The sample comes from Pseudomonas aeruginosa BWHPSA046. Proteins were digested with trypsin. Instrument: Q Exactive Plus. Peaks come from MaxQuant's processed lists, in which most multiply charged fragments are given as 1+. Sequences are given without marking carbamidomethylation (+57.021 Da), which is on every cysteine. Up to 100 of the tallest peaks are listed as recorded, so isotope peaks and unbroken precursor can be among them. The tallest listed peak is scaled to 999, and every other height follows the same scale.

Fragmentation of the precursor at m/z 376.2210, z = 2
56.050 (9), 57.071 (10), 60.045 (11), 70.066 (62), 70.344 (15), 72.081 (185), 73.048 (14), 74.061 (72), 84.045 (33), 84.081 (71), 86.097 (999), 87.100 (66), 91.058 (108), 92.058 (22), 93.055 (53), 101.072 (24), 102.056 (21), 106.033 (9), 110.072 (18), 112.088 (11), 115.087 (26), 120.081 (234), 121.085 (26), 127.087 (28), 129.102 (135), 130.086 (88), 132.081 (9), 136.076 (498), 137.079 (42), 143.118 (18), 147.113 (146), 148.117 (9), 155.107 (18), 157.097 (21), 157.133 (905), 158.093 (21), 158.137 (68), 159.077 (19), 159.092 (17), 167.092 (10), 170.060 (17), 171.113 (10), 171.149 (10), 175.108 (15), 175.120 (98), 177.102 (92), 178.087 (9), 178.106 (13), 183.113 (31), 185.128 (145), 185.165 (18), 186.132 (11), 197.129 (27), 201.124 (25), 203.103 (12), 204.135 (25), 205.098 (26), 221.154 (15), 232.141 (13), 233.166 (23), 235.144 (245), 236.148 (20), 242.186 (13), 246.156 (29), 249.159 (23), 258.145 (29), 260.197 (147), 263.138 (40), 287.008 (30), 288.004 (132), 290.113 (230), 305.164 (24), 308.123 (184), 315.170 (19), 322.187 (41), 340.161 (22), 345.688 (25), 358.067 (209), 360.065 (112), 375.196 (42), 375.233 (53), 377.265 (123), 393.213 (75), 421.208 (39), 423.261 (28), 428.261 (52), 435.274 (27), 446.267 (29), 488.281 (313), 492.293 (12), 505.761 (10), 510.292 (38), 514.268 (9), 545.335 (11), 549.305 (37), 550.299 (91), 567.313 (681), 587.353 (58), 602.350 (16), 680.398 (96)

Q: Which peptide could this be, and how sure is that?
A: ALGSYIK
Estimated probability: 95%

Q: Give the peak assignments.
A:
86.097: imm(L/I)
157.133: a2
567.313: y5
136.076: imm(Y)
290.113: GSY-H2O internal
308.123: GSY internal
260.197: y2
147.113: y1
185.128: b2
129.102: y1-H2O
680.398: y6
130.086: y1-NH3
84.081: imm(K-NH3)
158.137: a2 M+1
87.100: imm(L/I) M+1
137.079: imm(Y) M+1
421.208: LGSY internal
510.292: y4
549.305: y5-H2O
258.145: LGS internal
423.261: y3
143.118: LG-CO internal
242.186: y2-H2O
186.132: b2 M+1
60.045: imm(S)
171.113: LG internal
148.117: y1 M+1